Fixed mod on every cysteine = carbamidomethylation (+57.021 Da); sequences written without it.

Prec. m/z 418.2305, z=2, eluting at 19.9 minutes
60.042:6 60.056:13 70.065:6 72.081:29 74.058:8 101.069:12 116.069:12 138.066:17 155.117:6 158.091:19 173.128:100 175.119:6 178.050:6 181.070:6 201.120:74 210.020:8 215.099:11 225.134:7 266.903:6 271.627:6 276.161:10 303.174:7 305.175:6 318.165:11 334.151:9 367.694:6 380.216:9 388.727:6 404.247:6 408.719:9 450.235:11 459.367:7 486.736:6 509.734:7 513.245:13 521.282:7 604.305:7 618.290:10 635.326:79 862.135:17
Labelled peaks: 175.12 -> y1 +R | 303.17 -> y2 +Q | 521.28 -> y4 +AF | 635.33 -> y5 +N | 318.17 -> y5^2 | 367.69 -> y6^2 +V | 201.12 -> b2 +TV | 158.09 -> y1-17 | 618.29 -> y5-17 | 173.13 -> a2 | 72.08 -> Imm-V | 101.07 -> Imm-Q
Leading candidate: TVNAFQR
Est. probability: 90%
Modified residues: none
Cleavages seen: 5 of 6
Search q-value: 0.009
Measured neutral mass: 834.446 Da
Stretches of unproven order: A4-F5

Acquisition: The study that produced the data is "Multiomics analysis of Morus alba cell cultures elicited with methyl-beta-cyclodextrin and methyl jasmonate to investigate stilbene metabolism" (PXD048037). The origin of the sample is Morus alba. The sample: material: suspension culture cells; extract: total protein, phenol extraction, tryptic digest. Peptides were generated by digestion with trypsin. Acquisition details: instrument 6550 iFunnel Q-TOF LC/MS, fragmentation CID.